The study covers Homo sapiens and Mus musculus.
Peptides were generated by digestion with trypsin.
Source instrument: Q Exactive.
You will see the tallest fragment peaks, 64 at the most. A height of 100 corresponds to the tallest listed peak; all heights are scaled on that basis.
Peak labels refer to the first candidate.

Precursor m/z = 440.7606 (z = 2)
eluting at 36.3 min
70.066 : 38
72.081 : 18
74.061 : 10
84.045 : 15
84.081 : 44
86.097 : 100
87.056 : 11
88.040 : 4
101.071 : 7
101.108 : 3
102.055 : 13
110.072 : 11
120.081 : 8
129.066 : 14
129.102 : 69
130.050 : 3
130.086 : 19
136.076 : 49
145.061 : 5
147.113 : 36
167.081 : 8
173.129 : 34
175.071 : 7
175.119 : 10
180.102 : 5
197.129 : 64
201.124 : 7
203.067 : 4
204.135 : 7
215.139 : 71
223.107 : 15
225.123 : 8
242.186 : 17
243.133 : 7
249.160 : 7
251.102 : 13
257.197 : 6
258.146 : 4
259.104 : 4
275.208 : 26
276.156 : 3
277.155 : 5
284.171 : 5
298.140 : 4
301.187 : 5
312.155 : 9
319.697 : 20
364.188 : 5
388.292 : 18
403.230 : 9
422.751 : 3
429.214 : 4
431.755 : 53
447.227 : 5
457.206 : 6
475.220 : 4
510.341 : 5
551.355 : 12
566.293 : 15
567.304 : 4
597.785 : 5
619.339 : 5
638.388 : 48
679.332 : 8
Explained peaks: 84.045: immonium E-H2O; 84.081: immonium K-NH3; 86.097: immonium L/I; 101.108: immonium K; 102.055: a1; 129.102: y1-H2O; 130.086: y1-NH3; 136.076: immonium Y; 147.113: y1; 173.129: int(IS-CO); 201.124: int(IS); 215.139: a2; 223.107: int(SY-CO); 225.123: b2-H2O; 242.186: int(LK); 243.133: b2; 249.160: int(YL-CO); 251.102: int(SY); 257.197: y2-H2O; 275.208: y2; 277.155: int(YL); 312.155: b3-H2O; 319.697: y5(2+); 364.188: int(ISY); 388.292: y3; 431.755: precursor-H2O(2+); 475.220: b4-H2O; 551.355: y4; 638.388: y5
Proposed sequence: EISYLKK
Estimated probability: 0.85
Also possible: none close
Monoisotopic mass: 879.5066 Da
Measured neutral mass: 879.507 Da
Stretches of unproven order: E1-I2